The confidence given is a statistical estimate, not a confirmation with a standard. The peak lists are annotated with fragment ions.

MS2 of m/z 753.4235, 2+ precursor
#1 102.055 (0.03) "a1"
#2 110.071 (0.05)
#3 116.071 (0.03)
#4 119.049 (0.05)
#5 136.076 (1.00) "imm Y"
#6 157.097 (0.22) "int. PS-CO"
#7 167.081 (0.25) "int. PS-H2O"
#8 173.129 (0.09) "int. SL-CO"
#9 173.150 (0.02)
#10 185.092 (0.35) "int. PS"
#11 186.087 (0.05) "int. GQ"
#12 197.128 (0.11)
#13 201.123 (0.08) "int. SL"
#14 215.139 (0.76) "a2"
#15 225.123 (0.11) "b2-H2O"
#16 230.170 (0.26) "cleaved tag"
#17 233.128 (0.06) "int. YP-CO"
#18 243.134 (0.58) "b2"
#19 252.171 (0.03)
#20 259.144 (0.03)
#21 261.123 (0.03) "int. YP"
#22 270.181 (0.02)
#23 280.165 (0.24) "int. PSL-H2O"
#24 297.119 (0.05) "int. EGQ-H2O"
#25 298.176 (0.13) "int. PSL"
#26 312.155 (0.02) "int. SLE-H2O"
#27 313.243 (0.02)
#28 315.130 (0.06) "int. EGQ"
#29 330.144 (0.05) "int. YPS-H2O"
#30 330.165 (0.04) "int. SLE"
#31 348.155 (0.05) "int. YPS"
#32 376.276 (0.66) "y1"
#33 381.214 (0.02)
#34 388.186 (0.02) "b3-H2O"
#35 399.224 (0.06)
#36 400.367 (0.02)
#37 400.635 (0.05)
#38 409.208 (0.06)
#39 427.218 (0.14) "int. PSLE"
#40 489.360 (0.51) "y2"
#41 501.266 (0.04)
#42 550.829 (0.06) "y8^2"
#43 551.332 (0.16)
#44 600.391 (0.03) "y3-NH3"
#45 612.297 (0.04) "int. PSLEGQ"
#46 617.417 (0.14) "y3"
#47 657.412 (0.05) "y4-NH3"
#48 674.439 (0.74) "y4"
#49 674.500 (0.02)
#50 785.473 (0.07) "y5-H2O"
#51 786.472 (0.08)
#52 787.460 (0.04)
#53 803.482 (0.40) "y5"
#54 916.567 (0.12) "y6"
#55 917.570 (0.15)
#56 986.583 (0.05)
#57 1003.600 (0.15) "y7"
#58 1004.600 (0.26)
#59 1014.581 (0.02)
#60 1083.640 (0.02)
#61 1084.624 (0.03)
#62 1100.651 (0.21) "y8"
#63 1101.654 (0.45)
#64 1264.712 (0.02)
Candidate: ELYPSLEGQLK[TMT6plex] - very strong, 99%
Intensity explained: 80% | Bonds covered: 9 of 10 | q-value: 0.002 | Order taken from the database: E1-L2

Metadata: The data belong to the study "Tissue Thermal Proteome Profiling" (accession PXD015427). Organism(s): Rattus norvegicus. The digesting enzyme was trypsin. The fragmentation method was HCD, and the measurements were made on Q Exactive.